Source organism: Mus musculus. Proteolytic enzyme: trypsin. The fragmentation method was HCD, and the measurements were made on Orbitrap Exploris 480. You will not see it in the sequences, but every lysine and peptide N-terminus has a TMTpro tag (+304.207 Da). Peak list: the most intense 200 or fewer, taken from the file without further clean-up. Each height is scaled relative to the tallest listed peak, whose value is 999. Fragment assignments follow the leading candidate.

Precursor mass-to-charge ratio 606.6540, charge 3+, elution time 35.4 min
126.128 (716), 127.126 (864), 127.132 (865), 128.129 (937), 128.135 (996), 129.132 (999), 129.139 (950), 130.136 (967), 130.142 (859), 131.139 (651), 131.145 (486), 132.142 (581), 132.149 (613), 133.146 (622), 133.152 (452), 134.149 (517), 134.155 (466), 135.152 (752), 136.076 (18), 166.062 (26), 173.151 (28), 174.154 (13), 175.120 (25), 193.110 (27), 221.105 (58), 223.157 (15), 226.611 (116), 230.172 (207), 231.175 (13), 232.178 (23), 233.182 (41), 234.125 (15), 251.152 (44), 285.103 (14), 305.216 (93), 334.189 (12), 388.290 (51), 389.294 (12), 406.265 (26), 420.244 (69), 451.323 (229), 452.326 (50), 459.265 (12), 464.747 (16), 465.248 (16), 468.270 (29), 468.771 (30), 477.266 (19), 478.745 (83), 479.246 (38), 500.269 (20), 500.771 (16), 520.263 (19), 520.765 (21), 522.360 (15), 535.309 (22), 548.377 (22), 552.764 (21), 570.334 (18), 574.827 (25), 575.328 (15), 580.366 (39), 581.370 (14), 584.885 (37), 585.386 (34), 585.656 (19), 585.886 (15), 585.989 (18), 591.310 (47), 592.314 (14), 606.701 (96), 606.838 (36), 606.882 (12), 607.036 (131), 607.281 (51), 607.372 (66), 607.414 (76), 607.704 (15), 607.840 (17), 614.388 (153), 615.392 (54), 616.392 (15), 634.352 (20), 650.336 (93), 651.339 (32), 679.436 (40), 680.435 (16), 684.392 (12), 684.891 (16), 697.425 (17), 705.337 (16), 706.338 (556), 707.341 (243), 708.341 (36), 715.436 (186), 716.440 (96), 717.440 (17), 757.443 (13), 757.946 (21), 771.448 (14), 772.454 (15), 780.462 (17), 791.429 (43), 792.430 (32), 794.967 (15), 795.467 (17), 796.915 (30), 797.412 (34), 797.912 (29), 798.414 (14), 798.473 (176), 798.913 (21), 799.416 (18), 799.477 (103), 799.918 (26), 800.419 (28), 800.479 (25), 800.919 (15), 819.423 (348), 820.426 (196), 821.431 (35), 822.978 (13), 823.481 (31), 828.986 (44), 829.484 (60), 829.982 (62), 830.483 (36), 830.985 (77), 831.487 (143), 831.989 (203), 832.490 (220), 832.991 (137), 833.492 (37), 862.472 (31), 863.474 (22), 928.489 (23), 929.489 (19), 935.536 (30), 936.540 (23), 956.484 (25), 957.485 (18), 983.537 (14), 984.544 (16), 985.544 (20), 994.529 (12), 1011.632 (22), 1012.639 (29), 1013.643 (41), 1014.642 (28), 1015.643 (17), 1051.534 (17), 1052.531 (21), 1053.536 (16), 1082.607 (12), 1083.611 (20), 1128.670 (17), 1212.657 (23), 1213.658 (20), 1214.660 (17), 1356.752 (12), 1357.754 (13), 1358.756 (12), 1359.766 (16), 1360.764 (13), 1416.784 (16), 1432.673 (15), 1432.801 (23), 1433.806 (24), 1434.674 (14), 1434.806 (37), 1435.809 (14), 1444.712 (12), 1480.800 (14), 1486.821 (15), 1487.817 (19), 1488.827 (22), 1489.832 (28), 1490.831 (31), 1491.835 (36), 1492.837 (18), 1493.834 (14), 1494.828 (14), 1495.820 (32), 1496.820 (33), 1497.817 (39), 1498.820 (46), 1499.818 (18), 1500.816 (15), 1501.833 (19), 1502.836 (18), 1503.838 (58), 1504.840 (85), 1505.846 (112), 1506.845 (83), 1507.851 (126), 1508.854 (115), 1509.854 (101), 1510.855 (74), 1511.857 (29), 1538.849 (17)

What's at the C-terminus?
K = lysine.

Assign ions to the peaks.
reporter ion (126.128), reporter ion (127.126), reporter ion (127.132), reporter ion (128.129), reporter ion (128.135), reporter ion (129.132), reporter ion (129.139), reporter ion (130.136), reporter ion (130.142), reporter ion (131.139), reporter ion (131.145), reporter ion (132.142), reporter ion (132.149), reporter ion (133.146), reporter ion (133.152), reporter ion (134.149), reporter ion (134.155), reporter ion (135.152), immonium Y (136.076), whole tag (305.216), b1+ (420.244), y1+ (451.323), y1+ isotope (452.326), y5-CH4SO++ (468.270), y5-CH4SO++ isotope (468.771), b2+ (477.266), b6++ (478.745), b6++ isotope (479.246), y5++ (500.269), y5++ isotope (500.771), b3+ (591.310), b3+ isotope (592.314), y2+ (614.388), y2+ isotope (615.392), y2+ 2nd isotope (616.392), y3-H2O+ (697.425), b4+ (706.338), b4+ isotope (707.341), b4+ 2nd isotope (708.341), y3+ (715.436), y3+ isotope (716.440), y3+ 2nd isotope (717.440), a5+ (791.429), a5+ isotope (792.430), y4-CH4SO+ (798.473), y4-CH4SO+ isotope (799.477), y4-CH4SO+ 2nd isotope (800.479), b5+ (819.423), b5+ isotope (820.426), b5+ 2nd isotope (821.431), y4+ (862.472), y4+ isotope (863.474), a6+ (928.489), a6+ isotope (929.489), y5-CH4SO+ (935.536), y5-CH4SO+ isotope (936.540), b6+ (956.484), b6+ isotope (957.485)

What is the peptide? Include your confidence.
DGNDLHM[Oxidation]TYK (prob. 99%)